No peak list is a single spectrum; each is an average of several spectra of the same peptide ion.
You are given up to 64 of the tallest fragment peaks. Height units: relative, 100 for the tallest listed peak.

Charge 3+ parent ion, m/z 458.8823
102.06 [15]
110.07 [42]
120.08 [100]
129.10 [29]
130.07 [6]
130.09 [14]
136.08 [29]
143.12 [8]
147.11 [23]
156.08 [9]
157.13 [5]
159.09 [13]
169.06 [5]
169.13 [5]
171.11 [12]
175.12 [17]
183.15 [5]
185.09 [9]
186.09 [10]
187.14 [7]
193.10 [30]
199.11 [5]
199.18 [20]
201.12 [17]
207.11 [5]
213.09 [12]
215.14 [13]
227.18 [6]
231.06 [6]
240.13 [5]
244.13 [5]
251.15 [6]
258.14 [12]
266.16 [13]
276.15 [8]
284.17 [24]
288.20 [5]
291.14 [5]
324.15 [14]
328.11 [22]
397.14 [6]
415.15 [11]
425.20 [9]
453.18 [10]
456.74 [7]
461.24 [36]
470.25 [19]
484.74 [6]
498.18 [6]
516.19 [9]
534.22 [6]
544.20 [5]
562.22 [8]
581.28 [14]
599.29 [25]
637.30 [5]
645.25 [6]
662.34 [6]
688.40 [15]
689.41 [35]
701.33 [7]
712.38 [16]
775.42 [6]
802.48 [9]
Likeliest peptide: TPDDSFLEWHK (prob. 99%)
Mods: none; Chemical formula: C63H87N15O20; Theoretical neutral mass: 1373.6252 Da; Explained intensity: 52%; Protein match: Bifunctional polymyxin resistance protein ArnA (arnA, P77398); Position in protein: 202-212; Organism: Escherichia coli
Interpreted peaks: E immonium at 102.06, H immonium at 110.07, F immonium at 120.08, y1-H2O at 129.10, y1-NH3 at 130.09, y1 at 147.11, W immonium at 159.09, a2 at 171.11, b2 at 199.11, y2-H2O at 266.16, y2 at 284.17, y4-H2O 2+ at 291.14, int(PDD) at 328.11, int(PDDS) at 415.15, y10 3+ at 425.20, int(EWH) at 453.18, y3 at 470.25, b5-H2O at 498.18, b5 at 516.19, int(PDDSF) at 562.22, y4-H2O at 581.28, y4 at 599.29, y10 2+ at 637.30, b6-H2O at 645.25, y5 at 712.38

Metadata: Derived from Escherichia coli. Fragmentation used: HCD.